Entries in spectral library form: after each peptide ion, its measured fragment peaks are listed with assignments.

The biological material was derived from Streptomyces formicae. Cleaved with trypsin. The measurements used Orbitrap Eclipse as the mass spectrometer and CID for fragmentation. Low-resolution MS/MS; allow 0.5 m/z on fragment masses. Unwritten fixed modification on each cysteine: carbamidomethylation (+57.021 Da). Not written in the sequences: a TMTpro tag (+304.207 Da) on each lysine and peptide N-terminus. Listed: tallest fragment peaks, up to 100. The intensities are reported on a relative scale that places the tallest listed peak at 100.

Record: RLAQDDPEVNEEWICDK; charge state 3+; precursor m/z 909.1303
420.63 5
444.24 4
444.72 15 b5++
445.19 12
451.28 19 y1
501.97 5
502.29 100 b6++
502.72 38
503.32 14
566.37 19 y2
615.66 15 b8++
664.83 11
665.36 12 b9++
681.81 5
722.38 11 b10++
726.39 76 y3
727.44 31 y3 iso1
728.36 12
773.53 5 b4
786.50 12 b11++
787.07 10
787.43 6
790.56 6
809.43 7
810.45 6
815.12 6
837.29 6
838.26 10
839.51 33 y4
840.44 17 y4 iso1
843.42 10
848.54 6
849.16 6
850.86 25
851.35 66 b12++
851.86 27
862.47 11
865.33 6
874.46 7
888.48 14 b5
889.55 12
891.47 25
892.35 7
900.50 4
930.42 4
936.43 8
943.84 19
944.43 44 b13++
944.89 21
986.38 9
986.94 6
991.87 5
992.51 4
998.43 5
1000.47 34
1001.00 62 b14++
1001.55 19
1003.48 44 b6
1004.47 27 b6 iso1
1011.66 4
1025.44 30 y5
1026.50 19 y5 iso1
1027.25 6
1080.43 4 b15++
1081.02 19
1081.49 4
1129.47 6
1130.01 4
1138.52 23 b16++
1139.04 12
1154.64 5 y6
1155.48 4
1186.61 5
1229.54 11 b8
1230.73 7 b8 iso1
1250.55 5
1273.50 6
1274.48 5
1276.41 4
1278.27 6
1283.58 23 y7
1284.51 16 y7 iso1
1285.08 13
1285.51 19
1285.93 8
1286.59 10
1298.87 5
1328.68 5 b9
1329.67 9
1365.61 4
1397.71 6 y8
1398.62 8
1706.72 6
1722.76 28 y11
1723.45 6
1723.80 38
1724.85 17
1837.76 6 y12
1838.70 6 y12 iso1
1839.81 6
Assignment confidence: 99%

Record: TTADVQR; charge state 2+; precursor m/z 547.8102
175.05 5 y1
230.12 2
268.14 2
286.09 3
292.13 2
303.15 1
347.20 1
385.21 2
401.81 2
402.24 89 y3
403.25 5 y3 iso1
406.26 4 b1
487.97 1
495.21 2
498.86 2
507.36 1
512.60 2
514.87 3
515.43 2
517.28 3 y4
518.45 2
521.27 83
522.21 2
525.07 1
525.81 10
526.74 3
529.79 2
530.18 2
530.81 1
533.15 2
538.79 22 parent-H2O++
539.29 7
541.50 2
542.00 2
578.47 3 b3
675.38 1
689.33 5 y6
692.36 2
693.40 100 b4
694.24 6 b4 iso1
699.32 3
732.40 2
790.40 1
792.47 12 b5
803.40 5
809.58 1
862.45 1
865.46 5
892.54 1
919.51 2
920.47 15 b6
921.65 2 b6 iso1
933.47 7
934.55 21
935.53 7
936.46 16
936.92 2
937.51 19
938.45 30
938.94 2
939.50 25
940.46 14
941.38 2
963.38 1
964.77 1
966.43 2
Assignment confidence: 99%

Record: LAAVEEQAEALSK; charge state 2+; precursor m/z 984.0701
390.28 6 a1
418.34 38 b1
451.32 30 y1
489.42 37 b2
538.41 61 y2
559.30 12
560.36 55 b3
615.87 17
631.49 6 a4
651.49 51 y3
659.49 47 b4
679.88 10
711.39 17
711.91 12
715.40 8
722.48 45 y4
788.50 48 b5
806.44 22
807.37 5
825.06 6
831.98 5
833.55 8 y5-H2O
851.58 37 y5
852.10 8
852.45 14
859.57 5
860.87 6
869.49 12
885.40 9
910.61 51
917.60 53 b6
922.61 47 y6
923.53 78
924.11 16
931.46 23
931.93 11
934.57 8
935.15 10
948.42 13
948.77 10
949.10 18
952.95 9
953.51 11
957.68 100
958.39 12
960.94 9
966.01 32
966.47 22
975.05 8 parent-H2O++
1018.52 11
1033.64 11 y7-NH3
1045.58 41 b7
1046.59 7 b7 iso1
1050.60 35 y7
1051.63 5 y7 iso1
1099.72 5 b8-NH3
1116.69 49 b8
1117.54 17 b8 iso1
1118.63 6
1161.59 6 y8-H2O
1168.87 6
1179.68 46 y8
1180.61 8 y8 iso1
1230.75 7
1245.71 71 b9
1246.68 9 b9 iso1
1290.66 7 y9-H2O
1308.73 83 y9
1309.56 8 y9 iso1
1316.72 73 b10
1336.24 10
1336.74 6
1407.77 40 y10
1408.63 8 y10 iso1
1421.81 58
1422.69 41
1423.64 6
1429.45 7
1429.84 72 b11
1430.75 16 b11 iso1
1478.82 54 y11
1479.86 5 y11 iso1
1498.78 15 b12-H2O
1516.83 30 b12
1528.85 13
1529.83 7
1549.89 65 y12
1550.81 14 y12 iso1
1662.92 7
1738.06 19
1792.04 8
1806.01 15
1806.97 28
1807.93 14
1808.97 18
1810.02 37
1811.06 53
1812.06 82
1812.99 44
1814.06 6
Assignment confidence: 99%

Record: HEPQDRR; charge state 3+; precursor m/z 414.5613
157.69 2
166.07 29 y2++
166.44 2
170.90 1
175.06 8 y1
185.13 1
193.03 1
207.56 2
210.95 1
221.63 5
223.62 3
225.97 2
230.21 2
249.12 2
253.15 4
258.32 2
267.12 1
268.18 1
270.77 2
272.11 3
274.06 1
279.04 2
285.71 4
286.17 4
292.45 2
297.68 2
298.82 1
326.99 44
327.66 7
331.28 7 y2
336.14 79 y5++
336.67 20
363.58 11
368.92 7
378.73 8
379.56 58
388.25 12
392.11 6
392.64 16
393.82 10
394.98 6
396.10 10
396.83 100
397.75 11
398.76 8
399.42 8
399.72 9
400.12 13
400.67 11 y6++
401.14 2
402.41 7
402.91 13
403.40 11
404.24 3
404.56 4
405.23 19
405.76 39
408.16 8
408.70 46 parent-H2O+++
432.72 51
433.43 4
440.38 3
442.28 10 b1
450.45 5
450.87 6
456.14 7
500.88 3
506.15 4
517.33 4
534.24 9 b6++
534.74 5
535.31 3
541.16 11
541.87 7
542.20 3
542.78 14
543.28 20 a2
543.75 9
544.23 8
544.76 5
556.26 3
556.78 3
557.21 3
570.48 3
571.32 40 b2
572.31 6 b2 iso1
604.21 1
626.32 1
631.32 2
632.15 1
636.42 1
655.31 1
668.41 2
671.05 2
671.51 2
672.33 2
911.41 13 b5
912.34 2 b5 iso1
Assignment confidence: 99%

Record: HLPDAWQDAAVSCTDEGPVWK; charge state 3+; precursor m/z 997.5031
442.26 11 b1
451.30 36 y1
555.33 16 b2
576.85 9 b7++
577.25 6
634.34 31 b8++ or b3-H2O
634.83 22
635.34 7
637.39 68 y2
638.39 25 y2 iso1
669.81 39 b9++
670.36 37
670.94 8
705.43 71 b10++
705.94 70
706.53 14
741.32 10
741.79 6 y10++
742.18 9
742.49 6
754.96 39 b11++
755.61 40
789.41 9 b12-H2O++
789.85 16
798.42 13 b12++
798.92 19
817.44 6
833.53 62 y4
834.53 32 y4 iso1
869.95 10
875.04 8
883.49 9
889.55 7
890.58 80 y5
891.61 41 y5 iso1
892.64 6
905.43 8
920.46 7
929.00 11 b14++
929.53 11
945.51 6
955.77 8
961.90 6
977.95 6
986.40 10 b15++
986.97 17
1019.57 19 y6
1020.49 11 y6 iso1
1024.53 10 b6
1050.94 40
1051.44 99 b16++
1051.99 38
1070.90 7
1077.67 9
1079.46 26
1079.98 81 b17++
1080.49 33
1080.89 6
1134.60 27 y7
1135.58 16
1152.54 7 b7
1164.16 7
1164.57 9
1172.05 6
1177.52 41
1178.04 100 b19++
1178.58 44
1218.60 7
1219.09 12
1235.64 21 y8
1236.64 13 y8 iso1
1249.84 7
1257.11 8
1257.62 6
1267.65 13 b8
1268.65 7 b8 iso1
1270.54 12
1271.09 53 b20++
1271.62 31
1276.86 6
1277.99 7
1338.61 10 b9
1395.69 21 y9
1396.64 7 y9 iso1
1397.67 7
1409.67 18 b10
1410.72 13 b10 iso1
1417.65 10
1418.22 8
1418.67 9
1482.74 59 y10
1483.70 56 y10 iso1
1484.74 15
1504.75 7
1508.74 21 b11
1509.73 27
1510.70 6
1581.75 10 y11
1582.74 12
1653.91 7
Assignment confidence: 99%